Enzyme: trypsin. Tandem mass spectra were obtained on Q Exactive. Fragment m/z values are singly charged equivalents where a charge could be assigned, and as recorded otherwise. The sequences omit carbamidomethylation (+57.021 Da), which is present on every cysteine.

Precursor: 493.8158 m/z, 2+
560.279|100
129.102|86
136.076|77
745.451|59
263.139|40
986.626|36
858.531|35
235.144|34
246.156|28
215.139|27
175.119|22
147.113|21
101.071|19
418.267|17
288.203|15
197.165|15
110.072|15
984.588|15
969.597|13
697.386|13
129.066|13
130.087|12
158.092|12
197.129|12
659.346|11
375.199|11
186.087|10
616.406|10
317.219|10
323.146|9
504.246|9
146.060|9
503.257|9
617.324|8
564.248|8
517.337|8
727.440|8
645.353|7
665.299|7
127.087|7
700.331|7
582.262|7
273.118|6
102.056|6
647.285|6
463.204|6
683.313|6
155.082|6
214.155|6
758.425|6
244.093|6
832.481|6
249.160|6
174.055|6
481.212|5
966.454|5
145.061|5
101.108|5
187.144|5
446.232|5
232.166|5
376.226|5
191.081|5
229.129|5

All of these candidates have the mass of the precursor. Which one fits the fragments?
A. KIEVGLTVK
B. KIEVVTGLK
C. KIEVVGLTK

B (KIEVVTGLK). The b and y ions that match come to 5 for A, 8 for B and 6 for C.

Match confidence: near certain, 99%
Peak labels: 101.11 -> a1, 102.06 -> imm(E), 129.10 -> y1-H2O, 130.09 -> y1-NH3, 147.11 -> y1, 317.22 -> y3, 418.27 -> y4, 517.34 -> y5, 616.41 -> y6, 727.44 -> b7, 745.45 -> y7, 858.53 -> y8, 986.63 -> p